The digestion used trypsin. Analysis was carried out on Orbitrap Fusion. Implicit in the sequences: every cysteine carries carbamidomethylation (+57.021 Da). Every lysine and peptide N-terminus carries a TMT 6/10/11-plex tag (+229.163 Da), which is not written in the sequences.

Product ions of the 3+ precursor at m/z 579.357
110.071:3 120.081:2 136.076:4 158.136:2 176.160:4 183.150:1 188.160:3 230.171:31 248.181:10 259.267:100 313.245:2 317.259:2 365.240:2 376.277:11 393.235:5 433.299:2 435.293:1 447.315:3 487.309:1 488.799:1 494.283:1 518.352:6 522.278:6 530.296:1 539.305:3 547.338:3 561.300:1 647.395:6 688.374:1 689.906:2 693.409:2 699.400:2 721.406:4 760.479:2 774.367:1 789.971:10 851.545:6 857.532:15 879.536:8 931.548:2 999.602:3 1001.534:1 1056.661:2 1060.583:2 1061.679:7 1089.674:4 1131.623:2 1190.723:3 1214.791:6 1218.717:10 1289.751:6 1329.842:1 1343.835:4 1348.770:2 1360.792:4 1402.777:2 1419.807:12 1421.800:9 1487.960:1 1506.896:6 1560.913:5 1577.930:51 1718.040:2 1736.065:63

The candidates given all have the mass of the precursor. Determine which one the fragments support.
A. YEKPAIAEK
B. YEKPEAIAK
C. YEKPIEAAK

(C)
The number of matched b and y ions is 10 for A, 12 for B and 16 for C.

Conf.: 0.99
Marked peaks:
  376.277 y1+
  447.315 y2+
  518.352 y3+
  647.395 y4+
  760.479 y5+
  857.532 y6+
  1214.791 y7+
  1343.835 y8+
  393.235 b1+
  522.278 b2+
  879.536 b3+
  488.799 b4++
  1089.674 b5+
  1218.717 b6+
  1289.751 b7+
  1360.792 b8+
  365.240 a1+
  494.283 a2+
  851.545 a3+
  1061.679 a5+
  1190.723 a6+
  1736.065 p+
  136.076 Imm-Y
  230.171 tag ion